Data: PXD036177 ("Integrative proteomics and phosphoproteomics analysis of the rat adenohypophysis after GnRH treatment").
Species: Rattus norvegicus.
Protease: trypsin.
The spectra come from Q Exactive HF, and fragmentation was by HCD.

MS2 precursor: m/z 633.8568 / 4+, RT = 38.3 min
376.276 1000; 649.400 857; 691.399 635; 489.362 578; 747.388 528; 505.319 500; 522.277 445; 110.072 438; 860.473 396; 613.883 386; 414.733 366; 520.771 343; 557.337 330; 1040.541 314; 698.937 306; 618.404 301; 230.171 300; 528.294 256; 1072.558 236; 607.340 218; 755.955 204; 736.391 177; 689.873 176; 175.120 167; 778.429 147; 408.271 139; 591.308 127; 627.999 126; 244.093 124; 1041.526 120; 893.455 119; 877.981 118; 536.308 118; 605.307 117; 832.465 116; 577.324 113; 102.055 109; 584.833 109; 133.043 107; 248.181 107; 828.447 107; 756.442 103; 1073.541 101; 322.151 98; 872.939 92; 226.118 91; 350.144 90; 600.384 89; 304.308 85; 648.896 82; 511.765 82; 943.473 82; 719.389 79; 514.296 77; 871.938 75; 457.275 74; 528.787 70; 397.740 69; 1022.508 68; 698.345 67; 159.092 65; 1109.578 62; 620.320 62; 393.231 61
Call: (+229.16)-DLK(+229.16)PSNLAVNEDC(+57.02)ELK(+229.16) - 99%
Calculated mass: 2531.3874 Da
Precursor error: +4.2 ppm
Matched intensity: 39%
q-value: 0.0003
Protein match: Mitogen-activated protein kinase 14 (Mapk14, P70618)
Organism: Rattus norvegicus
Residues the ladder does not order: D1-K3, P4-N6
Ions assigned: immonium E = 102.055, immonium C(cam) = 133.043, tag ion = 230.171, y1 = 376.276, b3^2 = 408.271, y2 = 489.362, b6^2 = 557.337, y3-H2O = 600.384, b7^2 = 613.883, y3 = 618.404, b8^2 = 649.400, b9^2 = 698.937, b10^2 = 755.955, y4 = 778.429, b12^2 = 877.981, y5 = 893.455, y6 = 1022.508